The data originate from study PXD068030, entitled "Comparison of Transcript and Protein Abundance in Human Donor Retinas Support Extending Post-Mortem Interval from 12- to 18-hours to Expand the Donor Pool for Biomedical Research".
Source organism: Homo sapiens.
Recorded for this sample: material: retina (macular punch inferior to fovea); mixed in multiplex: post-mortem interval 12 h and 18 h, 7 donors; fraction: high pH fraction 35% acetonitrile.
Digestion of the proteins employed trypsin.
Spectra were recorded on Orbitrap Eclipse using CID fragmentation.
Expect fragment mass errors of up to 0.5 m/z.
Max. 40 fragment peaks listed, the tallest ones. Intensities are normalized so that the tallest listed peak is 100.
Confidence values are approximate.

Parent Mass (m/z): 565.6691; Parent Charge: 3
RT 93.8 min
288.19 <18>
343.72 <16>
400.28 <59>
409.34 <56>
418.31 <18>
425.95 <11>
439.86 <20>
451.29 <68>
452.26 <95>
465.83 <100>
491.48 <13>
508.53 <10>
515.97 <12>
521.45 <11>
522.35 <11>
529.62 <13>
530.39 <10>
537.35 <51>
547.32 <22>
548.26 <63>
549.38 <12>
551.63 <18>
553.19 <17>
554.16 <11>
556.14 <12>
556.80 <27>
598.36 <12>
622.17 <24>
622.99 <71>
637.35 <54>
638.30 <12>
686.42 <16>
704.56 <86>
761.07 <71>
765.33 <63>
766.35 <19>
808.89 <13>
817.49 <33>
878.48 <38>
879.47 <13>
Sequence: [+304.2071]-LQASLLQWYLR
Posterior probability: 0.99
Runners-up: none
Modifications: a TMTpro tag on the N-terminus | Monoisotopic mass: 1693.9840 Da | Mass error: +0.9 ppm | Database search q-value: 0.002 | Species: Homo sapiens | Observed mass: 1693.985 Da | Order not shown by the fragments: Q2-L5
Assignments:
288.19 <18> "y2"
343.72 <16> "n/a"
400.28 <59> "b5-H2O 2+"
409.34 <56> "b5 2+"
418.31 <18> "b1"
425.95 <11> "n/a"
439.86 <20> "y6 2+"
451.29 <68> "y3"
452.26 <95> "n/a"
465.83 <100> "b6 2+"
491.48 <13> "n/a"
508.53 <10> "n/a"
515.97 <12> "n/a"
521.45 <11> "n/a"
522.35 <11> "n/a"
529.62 <13> "n/a"
530.39 <10> "n/a"
537.35 <51> "n/a"
547.32 <22> "n/a"
548.26 <63> "n/a"
549.38 <12> "n/a"
551.63 <18> "n/a"
553.19 <17> "n/a"
554.16 <11> "n/a"
556.14 <12> "n/a"
556.80 <27> "n/a"
598.36 <12> "n/a"
622.17 <24> "n/a"
622.99 <71> "b8 2+"
637.35 <54> "y4"
638.30 <12> "y4 isotope"
686.42 <16> "b4-H2O"
704.56 <86> "b9 2+"
761.07 <71> "b10 2+"
765.33 <63> "y5"
766.35 <19> "y5 isotope"
808.89 <13> "n/a"
817.49 <33> "b5"
878.48 <38> "y6"
879.47 <13> "y6 isotope"